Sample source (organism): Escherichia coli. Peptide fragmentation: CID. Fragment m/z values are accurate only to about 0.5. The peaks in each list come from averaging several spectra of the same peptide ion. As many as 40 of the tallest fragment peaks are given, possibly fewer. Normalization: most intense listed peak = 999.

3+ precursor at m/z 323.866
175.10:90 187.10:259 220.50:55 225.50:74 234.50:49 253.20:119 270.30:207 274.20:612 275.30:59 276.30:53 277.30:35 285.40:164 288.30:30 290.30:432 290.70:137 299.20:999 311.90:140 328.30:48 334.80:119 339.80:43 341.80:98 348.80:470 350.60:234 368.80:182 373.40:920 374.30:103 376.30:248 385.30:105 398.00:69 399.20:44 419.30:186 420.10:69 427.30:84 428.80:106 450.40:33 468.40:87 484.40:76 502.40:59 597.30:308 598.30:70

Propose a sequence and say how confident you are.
{"LRPTEVVR": "99%"}

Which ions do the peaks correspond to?
175.10 y1
253.20 b2-17
270.30 b2
274.20 y2
290.30 b5-18^2
299.20 b5^2
348.80 b6^2
373.40 y3
374.30 y3 iso1
428.80 y7^2
450.40 b4-18
468.40 b4
502.40 y4
597.30 b5
598.30 b5 iso1

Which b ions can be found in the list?
b2, b4, b5 and b6.

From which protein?
Probable protein kinase UbiB (ubiB, P0A6A0), residues 187 to 194.

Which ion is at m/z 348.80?
The signal at m/z 348.80 is annotated b6^2: the first 6 residues (LRPTEV), charge 2+.

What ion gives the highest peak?
The peak at m/z 299.20 is assigned to b5^2, which represents the first 5 residues (LRPTE), charge 2+.